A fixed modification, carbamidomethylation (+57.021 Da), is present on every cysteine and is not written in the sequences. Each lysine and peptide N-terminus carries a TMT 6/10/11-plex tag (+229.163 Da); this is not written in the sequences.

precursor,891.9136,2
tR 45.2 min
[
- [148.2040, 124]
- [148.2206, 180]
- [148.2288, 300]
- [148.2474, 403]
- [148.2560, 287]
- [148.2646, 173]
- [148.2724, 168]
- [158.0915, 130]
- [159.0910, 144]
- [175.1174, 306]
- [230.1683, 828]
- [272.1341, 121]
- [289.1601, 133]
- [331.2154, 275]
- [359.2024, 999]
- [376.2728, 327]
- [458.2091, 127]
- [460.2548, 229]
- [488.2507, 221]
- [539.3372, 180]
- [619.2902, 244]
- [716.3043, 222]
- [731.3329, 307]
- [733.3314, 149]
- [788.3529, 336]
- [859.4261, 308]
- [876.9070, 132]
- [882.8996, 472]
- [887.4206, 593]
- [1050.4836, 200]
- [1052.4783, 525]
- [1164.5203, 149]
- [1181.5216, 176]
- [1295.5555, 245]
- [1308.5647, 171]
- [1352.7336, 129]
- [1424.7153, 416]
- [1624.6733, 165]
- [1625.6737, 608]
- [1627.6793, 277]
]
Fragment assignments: [(175.1174, "y1+ +R"), (289.1601, "y3+ +GG"), (619.2902, "y6+ +GSW"), (733.3314, "y7+ +N"), (1052.4783, "y10+ +GVY"), (1181.5216, "y11+ +E"), (1295.5555, "y12+ +N"), (488.2507, "b2+ +EE"), (731.3329, "b4+ +NE"), (788.3529, "b5+ +G"), (887.4206, "b6+ +V"), (1050.4836, "b7+ +Y"), (1164.5203, "b8+ +N"), (1308.5647, "b10+ +GS"), (158.0915, "y1-NH3+"), (272.1341, "y3-NH3+"), (458.2091, "y4-NH3+"), (716.3043, "y7-NH3+"), (331.2154, "a1+"), (460.2548, "a2+"), (859.4261, "a6+"), (882.8996, "p-H2O++"), (159.0910, "imm(W)"), (230.1683, "tag ion")]
Interpretation: EENEGVYNGSWGGR - 99%
Modified residues: only the fixed ones | Elemental formula: C73[13C]4H112N21[15N]O27 | Calculated monoisotopic mass: 1781.8172 Da | Precursor mass error: -2.5 ppm | Share of listed intensity explained: 58% | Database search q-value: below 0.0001 | Order not shown by the fragments: E1-E2, G9-S10

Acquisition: The sample comes from Felis catus. Recorded for this sample: material: kidney cortex. Cleaved with trypsin. Data acquired on Orbitrap Fusion Lumos.